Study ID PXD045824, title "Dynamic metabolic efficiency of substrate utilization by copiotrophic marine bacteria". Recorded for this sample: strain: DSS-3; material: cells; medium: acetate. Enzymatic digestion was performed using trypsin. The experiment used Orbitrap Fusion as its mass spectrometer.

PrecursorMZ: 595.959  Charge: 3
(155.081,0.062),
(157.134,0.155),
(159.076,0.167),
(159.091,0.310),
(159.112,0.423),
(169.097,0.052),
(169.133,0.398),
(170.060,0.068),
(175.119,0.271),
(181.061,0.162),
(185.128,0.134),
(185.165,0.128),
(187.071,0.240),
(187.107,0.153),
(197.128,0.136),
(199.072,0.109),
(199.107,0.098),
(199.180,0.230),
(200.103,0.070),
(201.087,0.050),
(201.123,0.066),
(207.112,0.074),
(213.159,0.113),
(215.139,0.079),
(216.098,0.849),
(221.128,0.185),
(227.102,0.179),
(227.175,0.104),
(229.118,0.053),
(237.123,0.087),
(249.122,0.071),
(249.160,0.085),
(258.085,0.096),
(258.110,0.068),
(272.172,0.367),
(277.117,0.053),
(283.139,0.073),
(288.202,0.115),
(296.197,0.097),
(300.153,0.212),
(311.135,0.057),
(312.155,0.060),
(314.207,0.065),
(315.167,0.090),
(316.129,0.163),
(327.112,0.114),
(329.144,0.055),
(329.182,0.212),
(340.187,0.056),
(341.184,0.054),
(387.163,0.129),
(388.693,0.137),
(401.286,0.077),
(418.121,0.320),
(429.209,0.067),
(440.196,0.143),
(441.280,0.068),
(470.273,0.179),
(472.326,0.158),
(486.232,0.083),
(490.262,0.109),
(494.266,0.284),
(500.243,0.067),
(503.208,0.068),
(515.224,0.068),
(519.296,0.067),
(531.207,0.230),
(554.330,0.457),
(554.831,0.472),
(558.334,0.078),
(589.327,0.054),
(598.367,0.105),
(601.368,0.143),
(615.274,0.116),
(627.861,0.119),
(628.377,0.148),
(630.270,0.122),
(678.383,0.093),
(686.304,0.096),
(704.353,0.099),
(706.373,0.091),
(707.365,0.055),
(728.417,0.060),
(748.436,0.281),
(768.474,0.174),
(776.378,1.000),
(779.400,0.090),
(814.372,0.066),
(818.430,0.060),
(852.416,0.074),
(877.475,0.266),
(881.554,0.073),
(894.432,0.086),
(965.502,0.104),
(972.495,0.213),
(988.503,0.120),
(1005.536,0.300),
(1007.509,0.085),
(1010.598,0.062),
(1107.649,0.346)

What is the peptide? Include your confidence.
1. DALWEAQPVPC[Carbamidomethyl]C[Carbamidomethyl]IVK [high, 99%]

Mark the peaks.
519.296 → y4
776.378 → y6
388.693 → y6(2+)
972.495 → y8
187.071 → b2
300.153 → b3
486.232 → b4
615.274 → b5
686.304 → b6
814.372 → b7
159.076 → a2
159.091 → imm W
Looks chimeric with: SQLVTFPELGLKPTPR, 3+, precursor 595.01. Ions: y1 175.119, b2 216.098, y2 272.172, b3 329.182, y4 470.273, y5 598.367, y7 768.474, y8 881.554, y9 1010.598, y10 1107.649